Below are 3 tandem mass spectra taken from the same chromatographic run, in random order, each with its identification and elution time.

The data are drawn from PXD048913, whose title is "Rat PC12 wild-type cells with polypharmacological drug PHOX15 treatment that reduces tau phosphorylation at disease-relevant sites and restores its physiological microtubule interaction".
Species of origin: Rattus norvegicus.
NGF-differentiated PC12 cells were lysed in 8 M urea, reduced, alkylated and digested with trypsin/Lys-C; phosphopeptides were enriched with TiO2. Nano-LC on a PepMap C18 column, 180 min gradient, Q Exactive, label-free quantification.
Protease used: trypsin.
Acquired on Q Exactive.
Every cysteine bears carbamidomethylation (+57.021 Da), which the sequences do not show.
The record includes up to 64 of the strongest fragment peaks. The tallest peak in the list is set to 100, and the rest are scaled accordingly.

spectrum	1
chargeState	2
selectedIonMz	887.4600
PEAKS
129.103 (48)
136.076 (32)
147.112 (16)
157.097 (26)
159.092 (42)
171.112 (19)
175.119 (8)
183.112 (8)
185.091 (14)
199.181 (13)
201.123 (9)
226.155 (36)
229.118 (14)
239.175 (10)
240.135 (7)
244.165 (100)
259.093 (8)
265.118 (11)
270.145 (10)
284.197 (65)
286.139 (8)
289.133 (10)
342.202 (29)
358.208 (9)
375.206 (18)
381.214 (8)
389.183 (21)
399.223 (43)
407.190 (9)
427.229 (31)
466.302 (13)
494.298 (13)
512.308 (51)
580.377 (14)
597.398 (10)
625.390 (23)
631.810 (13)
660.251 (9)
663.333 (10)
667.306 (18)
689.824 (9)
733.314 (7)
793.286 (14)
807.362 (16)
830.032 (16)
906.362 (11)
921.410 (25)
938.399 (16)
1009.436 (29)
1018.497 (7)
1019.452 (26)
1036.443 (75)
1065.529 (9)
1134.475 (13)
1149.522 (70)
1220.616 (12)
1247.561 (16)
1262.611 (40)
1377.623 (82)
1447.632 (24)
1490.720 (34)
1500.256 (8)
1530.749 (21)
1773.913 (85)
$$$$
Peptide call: LGILDLLDEECKMPK - 99%
Fragment assignments:
- y1, 147.112
- y2, 244.165
- y3, 375.206
- y5, 663.333
- y7, 921.410
- y8, 1036.443
- y9, 1149.522
- y10, 1262.611
- y10^2, 631.810
- y11, 1377.623
- y12, 1490.720
- b2, 171.112
- b3, 284.197
- b5, 512.308
- b6, 625.390
- b13, 1530.749
- y1-18, 129.103
- y2-18, 226.155
- b5-18, 494.298
- a6, 597.398
- prec, 1773.913
- int LD-28, 201.123
- int LD, 229.118
- int EE, 259.093
- int CK, 289.133
- int ILD, 342.202
- int GILD, 399.223
tR = 119.1 min

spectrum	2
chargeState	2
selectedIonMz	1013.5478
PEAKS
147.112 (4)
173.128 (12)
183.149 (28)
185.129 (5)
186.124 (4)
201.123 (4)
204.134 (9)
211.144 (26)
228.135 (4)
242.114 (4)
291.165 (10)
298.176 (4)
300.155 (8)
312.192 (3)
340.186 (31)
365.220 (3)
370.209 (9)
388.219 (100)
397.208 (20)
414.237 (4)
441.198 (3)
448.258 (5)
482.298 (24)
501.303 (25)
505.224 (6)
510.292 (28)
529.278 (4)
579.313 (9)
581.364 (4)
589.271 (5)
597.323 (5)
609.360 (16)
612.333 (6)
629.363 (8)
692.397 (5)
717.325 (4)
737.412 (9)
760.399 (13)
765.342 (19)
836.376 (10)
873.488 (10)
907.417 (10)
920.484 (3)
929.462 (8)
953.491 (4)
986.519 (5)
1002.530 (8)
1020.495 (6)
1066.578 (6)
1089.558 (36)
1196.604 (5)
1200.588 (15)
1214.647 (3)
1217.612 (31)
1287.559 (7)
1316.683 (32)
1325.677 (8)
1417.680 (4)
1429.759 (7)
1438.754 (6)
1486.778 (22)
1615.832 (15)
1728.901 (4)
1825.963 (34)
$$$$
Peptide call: SIPLEGLVQSELMQLPSGK - 99%
Fragment assignments:
- y1, 147.112
- y2, 204.134
- y3, 291.165
- y4, 388.219
- y5, 501.303
- y6, 629.363
- y7, 760.399
- y8, 873.488
- y9, 1002.530
- y10, 1089.558
- y11, 1217.612
- y12, 1316.683
- y13, 1429.759
- y14, 1486.778
- y15, 1615.832
- y16, 1728.901
- y17, 1825.963
- b2, 201.123
- b3, 298.176
- b6, 597.323
- y2-18, 186.124
- y4-18, 370.209
- y6-17, 612.333
- y11-17, 1200.588
- b6-18, 579.313
- b7-18, 692.397
- a2, 173.128
- int IP-28, 183.149
- int IP, 211.144
- int VQ, 228.135
- int PSG, 242.114
- int LEG, 300.155
- int PLE, 340.186
- int PLEG, 397.208
- int PLEGL, 510.292
- int PLEGLV, 609.360
tR = 129.9 min

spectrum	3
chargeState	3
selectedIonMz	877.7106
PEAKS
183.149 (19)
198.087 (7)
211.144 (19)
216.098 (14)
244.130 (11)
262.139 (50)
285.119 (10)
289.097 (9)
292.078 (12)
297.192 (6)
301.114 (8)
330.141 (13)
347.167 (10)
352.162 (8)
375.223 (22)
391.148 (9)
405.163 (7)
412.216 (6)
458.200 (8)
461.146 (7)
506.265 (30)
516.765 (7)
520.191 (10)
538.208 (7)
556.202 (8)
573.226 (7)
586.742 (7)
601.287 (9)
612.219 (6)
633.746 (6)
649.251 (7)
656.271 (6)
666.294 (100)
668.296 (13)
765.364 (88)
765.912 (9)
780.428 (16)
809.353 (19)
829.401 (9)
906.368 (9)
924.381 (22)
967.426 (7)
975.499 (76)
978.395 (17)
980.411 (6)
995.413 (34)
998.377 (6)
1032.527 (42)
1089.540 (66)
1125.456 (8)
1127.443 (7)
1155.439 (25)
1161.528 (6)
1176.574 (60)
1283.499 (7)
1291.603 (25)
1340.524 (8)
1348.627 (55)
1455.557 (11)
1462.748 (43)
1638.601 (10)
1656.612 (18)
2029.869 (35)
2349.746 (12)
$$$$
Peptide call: TGGNQDVHDACQGDSGGPLVCMIDK - 99%
Fragment assignments:
- y2, 262.139
- y3, 375.223
- y4, 506.265
- y5, 666.294
- y6, 765.364
- y8, 975.499
- y9, 1032.527
- y9^2, 516.765
- y10, 1089.540
- y11, 1176.574
- y12, 1291.603
- y13, 1348.627
- y18^2, 980.411
- b3, 216.098
- b4, 330.141
- b5, 458.200
- b6, 573.226
- b8, 809.353
- b9, 924.381
- b10, 995.413
- b11, 1155.439
- b12, 1283.499
- b13, 1340.524
- b14, 1455.557
- b17, 1656.612
- y2-18, 244.130
- b3-18, 198.087
- b6-17, 556.202
- b9-18, 906.368
- b10-17, 978.395
- b12-17^2, 633.746
- b17-18, 1638.601
- a10, 967.426
- int PL-28, 183.149
- int PL, 211.144
- int CQ, 289.097
- int CM, 292.078
- int QGD, 301.114
- int DVH, 352.162
- int VCM, 391.148
- int CMI, 405.163
- int CQGD, 461.146
- int CMID, 520.191
- int PLVCM, 601.287
tR = 88.6 min